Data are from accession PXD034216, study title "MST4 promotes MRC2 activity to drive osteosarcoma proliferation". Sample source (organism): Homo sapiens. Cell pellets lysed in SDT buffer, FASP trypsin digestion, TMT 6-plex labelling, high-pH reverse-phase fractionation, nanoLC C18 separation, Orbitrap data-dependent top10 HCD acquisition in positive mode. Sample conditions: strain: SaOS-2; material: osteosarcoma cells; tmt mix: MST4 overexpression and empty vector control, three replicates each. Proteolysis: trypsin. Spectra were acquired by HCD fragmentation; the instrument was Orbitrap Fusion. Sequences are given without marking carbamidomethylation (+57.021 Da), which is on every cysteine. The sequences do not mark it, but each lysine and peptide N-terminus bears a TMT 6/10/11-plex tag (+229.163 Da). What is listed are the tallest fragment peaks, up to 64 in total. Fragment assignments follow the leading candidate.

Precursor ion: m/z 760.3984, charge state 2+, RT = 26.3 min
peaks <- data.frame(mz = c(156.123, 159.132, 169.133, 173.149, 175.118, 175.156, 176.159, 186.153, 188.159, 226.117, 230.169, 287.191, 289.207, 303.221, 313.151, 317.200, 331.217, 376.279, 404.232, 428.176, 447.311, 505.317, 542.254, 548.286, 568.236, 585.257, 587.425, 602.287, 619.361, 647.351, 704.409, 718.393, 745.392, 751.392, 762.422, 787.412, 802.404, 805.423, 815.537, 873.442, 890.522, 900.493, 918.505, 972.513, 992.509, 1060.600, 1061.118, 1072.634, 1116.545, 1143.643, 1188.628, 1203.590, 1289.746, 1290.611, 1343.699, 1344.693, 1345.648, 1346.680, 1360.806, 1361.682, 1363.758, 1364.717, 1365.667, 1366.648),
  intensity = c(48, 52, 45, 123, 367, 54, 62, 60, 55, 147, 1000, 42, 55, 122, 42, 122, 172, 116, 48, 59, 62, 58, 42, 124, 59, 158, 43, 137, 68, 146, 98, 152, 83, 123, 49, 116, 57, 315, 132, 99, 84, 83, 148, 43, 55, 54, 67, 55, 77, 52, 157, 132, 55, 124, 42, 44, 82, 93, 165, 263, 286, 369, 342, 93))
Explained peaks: 175.118 y1; 602.287 y5; 802.404 y7; 873.442 y8; 972.513 y9; 1116.545 y11; 1203.590 y12; 317.200 b1; 404.232 b2; 548.286 b4; 647.351 b5; 718.393 b6; 805.423 b7; 918.505 b8; 585.257 y5-NH3; 787.412 b7-H2O; 900.493 b8-H2O; 289.207 a1; 619.361 a5; 751.392 parent-H2O++; 313.151 int(PQS); 428.176 int(PQSD); 230.169 tag ion
Top candidate: SSGSVASLPQSDR (confident)
Mods: only the fixed ones
Calculated monoisotopic mass: 1518.7841 Da
Explained intensity: 47%
Bonds covered: 8 of 12
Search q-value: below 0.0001
Protein match: CLIP-associating protein 2 (CLASP2, O75122)
Protein's organism: Homo sapiens
Measured neutral mass: 1518.782 Da
Residues whose order the peaks leave open: G3-S4, P9-D12